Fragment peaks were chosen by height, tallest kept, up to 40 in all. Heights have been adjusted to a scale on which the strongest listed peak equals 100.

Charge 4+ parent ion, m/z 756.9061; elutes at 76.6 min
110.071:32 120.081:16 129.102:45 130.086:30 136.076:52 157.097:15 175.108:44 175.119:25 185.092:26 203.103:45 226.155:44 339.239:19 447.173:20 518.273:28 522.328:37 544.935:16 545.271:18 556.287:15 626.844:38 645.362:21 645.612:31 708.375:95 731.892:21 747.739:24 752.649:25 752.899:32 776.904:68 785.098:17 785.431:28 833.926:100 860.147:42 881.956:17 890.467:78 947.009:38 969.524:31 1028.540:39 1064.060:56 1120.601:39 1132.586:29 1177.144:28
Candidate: TTEDPKLLAYLLNHYLEQFRGTVFR, probability 0.99
Mods: none
Bonds covered: 13 of 24
Neutral mass: 3023.595 Da
Residues whose order the peaks leave open: E3-D4, P5-K6, L16-F24
What each peak is: 175.119 y1; 626.844 y10^2; 708.375 y11^2; 776.904 y12^2; 518.273 y12^3; 833.926 y13^2; 556.287 y13^3; 890.467 y14^2; 947.009 y15^2; 1028.540 y16^2; 1064.060 y17^2; 1120.601 y18^2; 1177.144 y19^2; 785.098 y19^3; 860.147 y21^3; 203.103 b2; 447.173 b4; 969.524 b9; 1132.586 b10; 881.956 y14-NH3^2; 185.092 b2-H2O; 175.108 a2; 752.649 parent-NH3^4; 226.155 internal PK; 339.239 internal PKL; 110.071 Imm-H; 120.081 Imm-F; 136.076 Imm-Y; 752.899 parent-NH3^4 iso1; 785.431 y19^3 iso1

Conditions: The digestion used trypsin. Fragmentation was carried out by HCD, with Orbitrap Exploris 480 as the instrument.